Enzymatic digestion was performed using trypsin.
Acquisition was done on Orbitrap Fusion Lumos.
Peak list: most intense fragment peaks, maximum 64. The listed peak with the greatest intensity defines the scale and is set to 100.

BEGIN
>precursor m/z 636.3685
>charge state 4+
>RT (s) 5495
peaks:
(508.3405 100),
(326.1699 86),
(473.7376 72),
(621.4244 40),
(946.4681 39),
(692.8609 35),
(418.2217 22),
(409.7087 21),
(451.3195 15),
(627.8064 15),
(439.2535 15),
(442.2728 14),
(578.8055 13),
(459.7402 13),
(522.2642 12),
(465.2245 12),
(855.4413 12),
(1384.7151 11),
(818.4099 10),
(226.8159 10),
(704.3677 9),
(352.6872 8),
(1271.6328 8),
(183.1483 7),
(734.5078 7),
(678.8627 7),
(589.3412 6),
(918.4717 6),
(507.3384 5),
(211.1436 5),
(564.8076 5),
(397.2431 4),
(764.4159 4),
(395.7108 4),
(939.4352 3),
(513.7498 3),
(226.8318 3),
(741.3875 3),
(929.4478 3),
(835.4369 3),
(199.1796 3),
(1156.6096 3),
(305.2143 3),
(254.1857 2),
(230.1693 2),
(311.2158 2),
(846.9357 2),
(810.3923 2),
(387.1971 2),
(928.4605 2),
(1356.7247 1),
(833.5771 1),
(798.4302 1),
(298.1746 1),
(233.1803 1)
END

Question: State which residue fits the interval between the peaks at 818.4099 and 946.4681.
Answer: Delta = 128.0582; match: glutamine (Q) (residue mass 128.0586).

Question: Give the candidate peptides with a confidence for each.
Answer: [TMTpro]-HFDNQPIDLPLDVLLGK[TMTpro], probability 0.99

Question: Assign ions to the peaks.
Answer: 183.1483 = int. PI-CO; 211.1436 = int. PI; 305.2143 = whole tag; 311.2158 = y3++; 326.1699 = int. PID; 352.6872 = b3++; 409.7087 = b4++; 439.2535 = int. PIDL; 442.2728 = b1+; 451.3195 = y1+; 465.2245 = b5-NH3++; 473.7376 = b5++; 508.3405 = y2+; 513.7498 = b6-NH3++; 522.2642 = b6++; 578.8055 = b7++; 589.3412 = b2+; 621.4244 = y3+; 627.8064 = b8-NH3++; 692.8609 = b9++; 704.3677 = b3+; 734.5078 = y4+; 741.3875 = b10++; 818.4099 = b4+; 833.5771 = y5+; 846.9357 = b12-NH3++; 855.4413 = b12++; 918.4717 = a5+; 928.4605 = b5-H2O+; 929.4478 = b5-NH3+; 946.4681 = b5+; 1156.6096 = b7+; 1271.6328 = b8+; 1356.7247 = a9+; 1384.7151 = b9+

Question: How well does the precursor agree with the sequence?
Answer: Since the calculated m/z is 636.3686, the error works out to -0.1 ppm.